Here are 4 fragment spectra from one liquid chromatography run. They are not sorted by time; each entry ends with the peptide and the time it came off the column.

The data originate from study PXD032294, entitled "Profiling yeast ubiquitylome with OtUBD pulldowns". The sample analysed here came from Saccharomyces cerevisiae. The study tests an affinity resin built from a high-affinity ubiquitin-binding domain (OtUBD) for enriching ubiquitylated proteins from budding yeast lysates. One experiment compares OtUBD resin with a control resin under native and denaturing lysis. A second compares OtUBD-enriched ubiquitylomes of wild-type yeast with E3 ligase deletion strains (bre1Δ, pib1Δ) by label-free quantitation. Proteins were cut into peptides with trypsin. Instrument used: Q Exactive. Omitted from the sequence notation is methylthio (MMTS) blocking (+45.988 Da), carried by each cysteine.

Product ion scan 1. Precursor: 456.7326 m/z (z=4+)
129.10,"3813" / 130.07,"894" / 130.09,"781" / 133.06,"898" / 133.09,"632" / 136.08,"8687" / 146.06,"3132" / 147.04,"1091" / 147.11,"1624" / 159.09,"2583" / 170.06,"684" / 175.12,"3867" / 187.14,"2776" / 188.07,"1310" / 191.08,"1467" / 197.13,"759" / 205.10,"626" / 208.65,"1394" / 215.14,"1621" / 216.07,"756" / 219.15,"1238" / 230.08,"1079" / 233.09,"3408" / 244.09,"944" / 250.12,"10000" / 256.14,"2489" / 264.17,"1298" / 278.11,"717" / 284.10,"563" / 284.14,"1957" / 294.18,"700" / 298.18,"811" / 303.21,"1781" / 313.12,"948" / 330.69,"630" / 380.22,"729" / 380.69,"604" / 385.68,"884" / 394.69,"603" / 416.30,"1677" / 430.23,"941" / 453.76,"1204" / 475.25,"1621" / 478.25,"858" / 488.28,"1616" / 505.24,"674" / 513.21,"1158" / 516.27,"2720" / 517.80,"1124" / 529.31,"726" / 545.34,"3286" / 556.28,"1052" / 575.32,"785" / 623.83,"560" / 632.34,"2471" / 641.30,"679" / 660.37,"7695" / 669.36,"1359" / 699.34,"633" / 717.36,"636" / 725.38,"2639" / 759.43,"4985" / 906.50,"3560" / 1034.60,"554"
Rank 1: NYPWNDKFVDEIKR - 0.99
Matched peaks: {"136.08": "Y immonium", "159.09": "W immonium", "175.12": "y1", "208.65": "y3²⁺", "230.08": "int. ND", "250.12": "a2", "256.14": "int. PW-CO", "264.17": "y4-H2O²⁺", "278.11": "b2", "284.14": "int. PW", "303.21": "y2", "330.69": "y5²⁺", "380.22": "y6²⁺", "416.30": "y3", "453.76": "y7²⁺", "505.24": "int. NDKF", "513.21": "int. PWND", "516.27": "y12³⁺", "517.80": "y8²⁺", "545.34": "y4", "575.32": "y9²⁺", "623.83": "y10-NH3²⁺", "632.34": "y10²⁺", "660.37": "y5", "725.38": "y11²⁺", "759.43": "y6", "906.50": "y7", "1034.60": "y8"}
Eluted at 106.2 min

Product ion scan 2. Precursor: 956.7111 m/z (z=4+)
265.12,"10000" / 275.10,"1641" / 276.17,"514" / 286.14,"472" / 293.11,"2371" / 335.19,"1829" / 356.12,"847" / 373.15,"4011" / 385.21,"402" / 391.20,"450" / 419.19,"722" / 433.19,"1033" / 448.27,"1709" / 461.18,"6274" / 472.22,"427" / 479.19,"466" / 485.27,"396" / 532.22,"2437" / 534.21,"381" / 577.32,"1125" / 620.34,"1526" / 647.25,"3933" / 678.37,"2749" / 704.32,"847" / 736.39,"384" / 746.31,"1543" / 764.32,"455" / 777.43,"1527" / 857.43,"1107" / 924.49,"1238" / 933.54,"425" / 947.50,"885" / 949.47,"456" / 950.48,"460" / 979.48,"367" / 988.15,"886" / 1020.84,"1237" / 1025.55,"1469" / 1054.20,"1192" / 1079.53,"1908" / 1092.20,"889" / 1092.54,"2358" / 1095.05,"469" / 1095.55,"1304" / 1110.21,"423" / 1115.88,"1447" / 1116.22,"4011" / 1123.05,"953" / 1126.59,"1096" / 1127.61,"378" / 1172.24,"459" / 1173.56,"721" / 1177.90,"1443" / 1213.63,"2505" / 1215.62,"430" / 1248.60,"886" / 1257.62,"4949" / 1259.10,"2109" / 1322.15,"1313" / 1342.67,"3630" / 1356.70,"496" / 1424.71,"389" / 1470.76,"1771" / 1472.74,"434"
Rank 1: EYWADVVDGFKPATSPAFENEKESTTFVTELTSK - 0.99
Matched peaks: {"265.12": "a2", "275.10": "b2-H2O", "276.17": "int. FK", "286.14": "int. ADV", "293.11": "b2", "335.19": "y3", "373.15": "int. WAD", "385.21": "int. ADVV", "419.19": "int. VDGF", "448.27": "y4", "461.18": "b3-H2O", "472.22": "int. WADV", "479.19": "b3", "532.22": "b4-H2O", "577.32": "y5", "647.25": "b5-H2O", "678.37": "y6", "704.32": "b12²⁺", "746.31": "b6-H2O", "764.32": "b6", "777.43": "y7", "857.43": "y15²⁺", "949.47": "y26³⁺", "1020.84": "y28³⁺", "1025.55": "y9", "1079.53": "y19²⁺", "1092.20": "y30³⁺", "1092.54": "y30³⁺+i", "1115.88": "y31³⁺", "1116.22": "y31³⁺+i", "1123.05": "y20²⁺", "1126.59": "y10", "1173.56": "y21²⁺", "1177.90": "y32³⁺", "1213.63": "y11", "1248.60": "y23-H2O²⁺", "1257.62": "y23²⁺", "1342.67": "y12", "1470.76": "y13"}
Eluted at 155.9 min

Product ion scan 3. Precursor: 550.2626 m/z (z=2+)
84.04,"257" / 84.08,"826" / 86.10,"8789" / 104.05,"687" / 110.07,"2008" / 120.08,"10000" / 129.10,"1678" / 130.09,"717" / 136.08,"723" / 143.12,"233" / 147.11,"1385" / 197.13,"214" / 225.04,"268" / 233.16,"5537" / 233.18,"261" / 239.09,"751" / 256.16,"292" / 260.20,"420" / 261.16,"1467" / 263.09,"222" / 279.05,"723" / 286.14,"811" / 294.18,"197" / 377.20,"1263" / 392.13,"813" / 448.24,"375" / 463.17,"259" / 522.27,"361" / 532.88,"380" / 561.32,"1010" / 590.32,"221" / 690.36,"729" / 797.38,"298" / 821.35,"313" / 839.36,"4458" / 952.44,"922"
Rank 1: FLCELATEK - 0.99
Matched peaks: {"84.04": "E-H2O immonium", "84.08": "K-NH3 immonium", "86.10": "L/I immonium", "120.08": "F immonium", "129.10": "y1-H2O", "130.09": "y1-NH3", "147.11": "y1", "233.16": "a2", "261.16": "b2", "263.09": "int. LC", "279.05": "int. CE", "377.20": "y3", "392.13": "int. LCE", "448.24": "y4", "463.17": "int. CELA", "561.32": "y5", "690.36": "y6", "821.35": "y7-H2O", "839.36": "y7", "952.44": "y8"}
Eluted at 122.0 min

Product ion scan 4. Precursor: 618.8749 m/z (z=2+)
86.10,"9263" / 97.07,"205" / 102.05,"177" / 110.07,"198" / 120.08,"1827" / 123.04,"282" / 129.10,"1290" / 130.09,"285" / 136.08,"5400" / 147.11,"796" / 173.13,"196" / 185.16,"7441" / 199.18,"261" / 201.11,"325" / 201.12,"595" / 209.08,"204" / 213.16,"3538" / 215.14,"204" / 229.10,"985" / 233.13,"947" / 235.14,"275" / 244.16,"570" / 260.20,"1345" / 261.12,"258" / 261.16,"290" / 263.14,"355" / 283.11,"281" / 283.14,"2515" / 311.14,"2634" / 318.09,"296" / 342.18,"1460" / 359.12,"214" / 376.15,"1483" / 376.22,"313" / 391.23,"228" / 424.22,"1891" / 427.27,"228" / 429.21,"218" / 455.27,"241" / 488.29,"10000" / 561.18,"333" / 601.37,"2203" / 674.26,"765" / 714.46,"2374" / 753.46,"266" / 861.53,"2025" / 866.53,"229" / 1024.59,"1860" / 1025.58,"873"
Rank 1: LVYFIIPMLK - 0.99
Matched peaks: {"86.10": "L/I immonium", "120.08": "F immonium", "129.10": "y1-H2O", "130.09": "y1-NH3", "136.08": "Y immonium", "147.11": "y1", "185.16": "a2", "201.11": "int. PM-CO", "213.16": "b2", "229.10": "int. PM", "235.14": "int. VY-CO", "260.20": "y2", "261.16": "int. FI", "263.14": "int. VY", "283.14": "int. YF-CO", "311.14": "int. YF", "342.18": "int. IPM", "376.22": "b3", "391.23": "y3", "424.22": "int. YFI", "455.27": "int. IIPM", "488.29": "y4", "601.37": "y5", "714.46": "y6", "861.53": "y7", "1024.59": "y8"}
Eluted at 163.1 min